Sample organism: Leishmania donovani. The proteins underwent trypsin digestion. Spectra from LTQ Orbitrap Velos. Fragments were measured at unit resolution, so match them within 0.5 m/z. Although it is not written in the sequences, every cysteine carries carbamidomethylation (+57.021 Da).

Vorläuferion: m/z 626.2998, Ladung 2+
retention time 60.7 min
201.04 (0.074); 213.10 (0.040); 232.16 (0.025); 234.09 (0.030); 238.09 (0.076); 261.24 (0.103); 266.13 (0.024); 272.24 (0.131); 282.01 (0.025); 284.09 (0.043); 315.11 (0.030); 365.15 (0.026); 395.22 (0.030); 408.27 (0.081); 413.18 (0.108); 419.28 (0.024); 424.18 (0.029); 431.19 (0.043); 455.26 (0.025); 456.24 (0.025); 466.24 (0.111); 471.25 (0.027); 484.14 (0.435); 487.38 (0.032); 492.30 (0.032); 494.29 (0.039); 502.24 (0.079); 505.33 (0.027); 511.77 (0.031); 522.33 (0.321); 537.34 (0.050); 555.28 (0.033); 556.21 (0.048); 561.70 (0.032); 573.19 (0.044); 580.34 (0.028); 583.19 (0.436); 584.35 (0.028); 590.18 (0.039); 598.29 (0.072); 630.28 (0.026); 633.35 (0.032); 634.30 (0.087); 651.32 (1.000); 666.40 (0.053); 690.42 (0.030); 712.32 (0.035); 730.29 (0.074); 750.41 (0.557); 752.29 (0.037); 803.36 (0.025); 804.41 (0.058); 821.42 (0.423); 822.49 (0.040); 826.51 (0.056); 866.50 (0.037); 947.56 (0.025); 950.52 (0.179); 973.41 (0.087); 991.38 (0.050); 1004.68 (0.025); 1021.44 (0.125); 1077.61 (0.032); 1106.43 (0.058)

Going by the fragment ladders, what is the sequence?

The precursor sits at m/z 626.2998 with charge 2+, so the neutral mass is 1250.585 Da.

y ions in order from the C-terminus, measured from water plus a proton (19.018):
y2 261.24: +242.22 = perhaps E + L/I, or K/Q + N (order unknown)
y3 408.27: +147.03 = F
y4 522.33: +114.06 = N
y5 651.32: +128.99 = E
y6 750.41: +99.09 = V
y7 821.42: +71.01 = A
y8 950.52: +129.10 = E
y9 1021.44: +70.92 = A
Gap between the last y ion and the whole peptide (MH+): 230.15 = perhaps D + D, or E + T, or M + V (order unknown)

b series, read from the N-terminus, starting from a proton (1.007):
b? 431.19: +430.18 = residues not identified by this step
b? 502.24: +71.05 = A
b? 730.29: +228.05 = perhaps D + L/I, or E + V, or M + P, or N + N (order unknown)
b? 991.38: +261.09 = perhaps C(+57.02) + T, or F + N, or M(+15.99) + N (order unknown)
Delta mass, final b ion to full peptide (MH+ minus water): 242.20 = perhaps E + L/I, or K/Q + N (order unknown)

From these steps alone: <gap 230.15>AEAVENF<gap 242.22>.

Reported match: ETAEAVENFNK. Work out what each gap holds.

ET weighs 230.090, for the gap of 230.15.
NK weighs 242.138, for the gap of 242.22.
Whole peptide: calculated 1250.578 Da, measured 1250.585.

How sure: 99%
Peak labels: 261.24: y2+, 408.27: y3+, 522.33: y4+, 651.32: y5+, 750.41: y6+, 821.42: y7+, 950.52: y8+, 1021.44: y9+, 431.19: b4+, 502.24: b5+, 730.29: b7+, 991.38: b9+, 505.33: y4-NH3+, 633.35: y5-H2O+, 634.30: y5-NH3+, 803.36: y7-H2O+, 804.41: y7-NH3+, 213.10: b2-H2O+, 284.09: b3-H2O+, 413.18: b4-H2O+, 484.14: b5-H2O+, 712.32: b7-H2O+, 973.41: b9-H2O+, 822.49: y7+ isotope